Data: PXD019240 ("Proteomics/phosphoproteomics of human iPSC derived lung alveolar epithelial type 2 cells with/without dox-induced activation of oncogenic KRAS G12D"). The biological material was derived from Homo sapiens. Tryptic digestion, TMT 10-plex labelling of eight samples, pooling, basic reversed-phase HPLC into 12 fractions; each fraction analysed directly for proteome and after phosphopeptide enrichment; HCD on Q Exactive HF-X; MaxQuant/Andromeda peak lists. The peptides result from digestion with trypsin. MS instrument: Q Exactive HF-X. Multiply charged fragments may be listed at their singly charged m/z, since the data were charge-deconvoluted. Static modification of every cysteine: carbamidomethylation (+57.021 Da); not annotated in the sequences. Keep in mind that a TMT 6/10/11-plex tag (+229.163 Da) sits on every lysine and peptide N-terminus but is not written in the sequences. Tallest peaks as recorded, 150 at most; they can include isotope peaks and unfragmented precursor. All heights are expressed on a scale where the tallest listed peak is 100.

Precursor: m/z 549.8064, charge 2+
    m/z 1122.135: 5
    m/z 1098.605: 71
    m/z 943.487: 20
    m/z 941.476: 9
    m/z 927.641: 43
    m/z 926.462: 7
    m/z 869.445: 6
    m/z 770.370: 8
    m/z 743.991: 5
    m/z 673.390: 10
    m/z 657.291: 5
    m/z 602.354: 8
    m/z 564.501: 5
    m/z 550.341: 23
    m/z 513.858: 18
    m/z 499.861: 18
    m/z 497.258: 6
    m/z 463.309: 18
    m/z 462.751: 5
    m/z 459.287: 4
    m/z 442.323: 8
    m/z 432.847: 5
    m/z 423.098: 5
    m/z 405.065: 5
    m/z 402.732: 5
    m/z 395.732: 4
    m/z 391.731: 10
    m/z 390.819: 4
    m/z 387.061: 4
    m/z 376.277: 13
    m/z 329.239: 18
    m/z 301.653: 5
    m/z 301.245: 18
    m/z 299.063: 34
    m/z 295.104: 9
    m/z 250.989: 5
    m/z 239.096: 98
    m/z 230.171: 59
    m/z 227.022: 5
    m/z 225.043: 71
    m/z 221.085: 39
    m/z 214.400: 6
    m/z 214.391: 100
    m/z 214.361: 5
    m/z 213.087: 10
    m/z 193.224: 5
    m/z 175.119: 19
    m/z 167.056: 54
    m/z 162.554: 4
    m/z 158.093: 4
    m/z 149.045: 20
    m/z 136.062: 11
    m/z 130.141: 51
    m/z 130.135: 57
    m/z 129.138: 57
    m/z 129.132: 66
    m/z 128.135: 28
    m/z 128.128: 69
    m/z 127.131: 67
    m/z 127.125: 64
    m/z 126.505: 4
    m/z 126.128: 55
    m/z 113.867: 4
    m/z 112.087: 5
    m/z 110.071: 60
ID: VLCAHGGR
How sure: 98%
Mods: only the fixed ones
Monoisotopic mass: 1097.5967 Da
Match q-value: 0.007
Observed mass: 1097.598 Da
What each peak is:
110.071 → immonium H
112.087 → immonium R-NH3
126.128 → reporter
127.125 → reporter
127.131 → reporter
128.128 → reporter
128.135 → reporter
129.132 → reporter
129.138 → reporter
130.135 → reporter
130.141 → reporter
158.093 → y(1)-NH3+
175.119 → y(1)+
230.171 → intact tag
301.245 → a(1)+
329.239 → b(1)+
442.323 → b(2)+
462.751 → b(7)++
497.258 → y(5)+
602.354 → b(3)+
657.291 → y(6)+
673.390 → b(4)+
770.370 → y(7)+
1098.605 → parent+